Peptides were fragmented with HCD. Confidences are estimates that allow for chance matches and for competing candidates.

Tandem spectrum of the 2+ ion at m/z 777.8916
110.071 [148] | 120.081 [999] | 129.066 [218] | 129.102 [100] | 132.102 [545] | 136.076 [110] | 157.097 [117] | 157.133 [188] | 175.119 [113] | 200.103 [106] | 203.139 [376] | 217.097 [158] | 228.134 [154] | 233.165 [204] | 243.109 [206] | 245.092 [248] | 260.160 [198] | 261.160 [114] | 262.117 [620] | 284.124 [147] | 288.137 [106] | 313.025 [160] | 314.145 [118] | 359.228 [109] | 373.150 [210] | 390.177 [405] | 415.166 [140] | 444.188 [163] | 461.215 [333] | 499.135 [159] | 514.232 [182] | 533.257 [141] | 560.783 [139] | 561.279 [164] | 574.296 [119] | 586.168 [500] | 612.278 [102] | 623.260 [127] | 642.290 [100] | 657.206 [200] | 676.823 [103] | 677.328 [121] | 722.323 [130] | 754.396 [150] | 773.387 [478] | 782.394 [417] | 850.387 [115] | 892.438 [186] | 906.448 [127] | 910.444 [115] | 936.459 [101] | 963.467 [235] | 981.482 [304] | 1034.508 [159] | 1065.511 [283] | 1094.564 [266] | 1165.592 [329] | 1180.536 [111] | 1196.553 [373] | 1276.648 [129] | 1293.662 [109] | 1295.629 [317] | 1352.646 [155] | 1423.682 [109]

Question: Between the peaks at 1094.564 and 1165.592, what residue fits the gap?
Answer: Observed 71.028, residue mass 71.037, matched to alanine (A).

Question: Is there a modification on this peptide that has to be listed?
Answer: No reportable modification.

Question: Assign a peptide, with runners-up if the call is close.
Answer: FNQAIAHPGEMVGAL
Confidence: 99%

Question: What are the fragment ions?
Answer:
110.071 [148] imm H | 120.081 [999] imm F | 129.066 [218] int(GA) | 129.102 [100] int(VG-CO) | 132.102 [545] y1 | 136.076 [110] unassigned | 157.097 [117] int(VG) | 157.133 [188] unassigned | 175.119 [113] unassigned | 200.103 [106] int(QA) | 203.139 [376] y2 | 217.097 [158] unassigned | 228.134 [154] int(VGA) | 233.165 [204] unassigned | 243.109 [206] int(NQ) | 245.092 [248] b2-NH3 | 260.160 [198] y3 | 261.160 [114] unassigned | 262.117 [620] b2 | 284.124 [147] int(PGE) | 288.137 [106] int(MVG) | 313.025 [160] unassigned | 314.145 [118] int(NQA) | 359.228 [109] y4 | 373.150 [210] b3-NH3 | 390.177 [405] b3 | 415.166 [140] int(PGEM) | 444.188 [163] b4-NH3 | 461.215 [333] b4 | 499.135 [159] unassigned | 514.232 [182] int(PGEMV) | 533.257 [141] b10++ | 560.783 [139] unassigned | 561.279 [164] unassigned | 574.296 [119] b5 | 586.168 [500] unassigned | 612.278 [102] unassigned | 623.260 [127] unassigned | 642.290 [100] unassigned | 657.206 [200] unassigned | 676.823 [103] b13++ | 677.328 [121] b13++ M+1 | 722.323 [130] unassigned | 754.396 [150] a7 | 773.387 [478] y8 | 782.394 [417] b7 | 850.387 [115] unassigned | 892.438 [186] y9-H2O | 906.448 [127] unassigned | 910.444 [115] y9 | 936.459 [101] b9 | 963.467 [235] y10-H2O | 981.482 [304] y10 | 1034.508 [159] unassigned | 1065.511 [283] b10 | 1094.564 [266] y11 | 1165.592 [329] y12 | 1180.536 [111] unassigned | 1196.553 [373] b11 | 1276.648 [129] y13-NH3 | 1293.662 [109] y13 | 1295.629 [317] b12 | 1352.646 [155] b13 | 1423.682 [109] b14

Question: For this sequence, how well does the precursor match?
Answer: The computed m/z is 777.8903; the error is therefore +1.7 ppm.